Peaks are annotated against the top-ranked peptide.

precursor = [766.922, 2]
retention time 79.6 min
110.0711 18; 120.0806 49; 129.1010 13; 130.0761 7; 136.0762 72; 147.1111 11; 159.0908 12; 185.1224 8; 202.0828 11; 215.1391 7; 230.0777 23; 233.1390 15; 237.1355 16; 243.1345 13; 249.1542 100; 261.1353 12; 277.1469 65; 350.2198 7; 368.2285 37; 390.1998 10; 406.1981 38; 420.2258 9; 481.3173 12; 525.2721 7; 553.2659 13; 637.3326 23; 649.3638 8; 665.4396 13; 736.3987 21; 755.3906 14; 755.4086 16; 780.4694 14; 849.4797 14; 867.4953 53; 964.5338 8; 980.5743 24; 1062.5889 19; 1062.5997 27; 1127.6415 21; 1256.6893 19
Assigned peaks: 368.2285 (y3 +HVL), 481.3173 (y4 +I), 665.4396 (y6 +AI), 780.4694 (y7 +D), 867.4953 (y8 +S), 980.5743 (y9 +I), 1127.6415 (y10 +F), 1256.6893 (y11 +E), 406.1981 (b3 +YLE), 553.2659 (b4 +F), 350.2198 (y3-H2O), 849.4797 (y8-H2O), 525.2721 (a4), 215.1391 (int(LE-CO)), 237.1355 (int(HV)), 243.1345 (int(LE)), 390.1998 (int(LEF)), 110.0711 (imm. H), 120.0806 (imm. F), 136.0762 (imm. Y)
Proposed peptide: YLEFISDAIIHVL, probability 99%
Mods: none; Elemental formula: C74H113N15O20; Calculated monoisotopic mass: 1531.8286 Da; Intensity explained: 52%; Bonds covered: 8 of 12; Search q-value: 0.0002; Peptide ends: one end was not made by the enzyme; Stretches of unproven order: Y1-L2, A8-I9, H11-L13

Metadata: Digest: trypsin.